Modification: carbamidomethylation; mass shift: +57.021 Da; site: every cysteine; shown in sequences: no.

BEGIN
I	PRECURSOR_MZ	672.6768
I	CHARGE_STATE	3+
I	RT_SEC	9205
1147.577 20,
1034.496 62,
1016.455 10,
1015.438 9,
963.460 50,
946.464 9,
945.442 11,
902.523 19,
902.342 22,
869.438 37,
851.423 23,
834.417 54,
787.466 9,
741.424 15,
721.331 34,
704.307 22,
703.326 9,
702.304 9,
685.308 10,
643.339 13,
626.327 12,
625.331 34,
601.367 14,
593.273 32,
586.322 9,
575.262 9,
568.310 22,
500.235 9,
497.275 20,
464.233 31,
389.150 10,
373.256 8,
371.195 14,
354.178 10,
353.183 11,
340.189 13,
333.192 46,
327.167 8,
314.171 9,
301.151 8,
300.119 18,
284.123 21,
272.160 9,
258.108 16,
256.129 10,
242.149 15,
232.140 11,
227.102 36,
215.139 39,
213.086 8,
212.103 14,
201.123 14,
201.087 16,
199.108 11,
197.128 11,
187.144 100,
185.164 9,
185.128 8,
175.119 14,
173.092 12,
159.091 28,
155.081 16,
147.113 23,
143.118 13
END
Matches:
1) TLGTAAAGPELAELQEMWK (secure)
PTMs: none
Theoretical neutral mass: 2015.0034 Da
Intensity explained: 78%
Bond coverage: 13 of 18
Source protein: Spectrin beta chain (Sptbn2, Q68FG2)
Residues: 1553-1571
Taxon: Mus musculus
Precursor neutral mass: 2015.009 Da
Residues whose order the peaks leave open: T1-L2, T4-A7, P9-E10
Fragment matches: {"y1": 147.113, "y2": 333.192, "y3": 464.233, "y4": 593.273, "y5": 721.331, "y6": 834.417, "y7": 963.460, "y8": 1034.496, "y9": 1147.577, "b2": 215.139, "b3": 272.160, "b7": 586.322, "b8": 643.339, "b10": 869.438, "y4-H2O": 575.262, "y5-H2O": 703.326, "y5-NH3": 704.307, "y7-H2O": 945.442, "b2-H2O": 197.128, "b6-H2O": 497.275, "b7-H2O": 568.310, "b8-H2O": 625.331, "b10-H2O": 851.423, "a2": 187.144, "internal GP": 155.081, "internal TA": 173.092, "internal LA": 185.128, "internal PE-CO": 199.108, "internal AE": 201.087, "internal PE": 227.102, "internal LQ": 242.149, "internal QE": 258.108, "internal GPE": 284.123, "internal GTAA": 301.151, "internal ELA": 314.171, "internal PEL": 340.189, "internal ELQ-H2O": 353.183, "internal ELQ": 371.195, "internal QEM": 389.150, "internal ELQE": 500.235, "imm. W": 159.091}

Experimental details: The biological material was derived from Mus musculus. Sample details: genotype: wild type. Cleavage enzyme: trypsin. Instrument: Q Exactive Plus; fragmentation: HCD.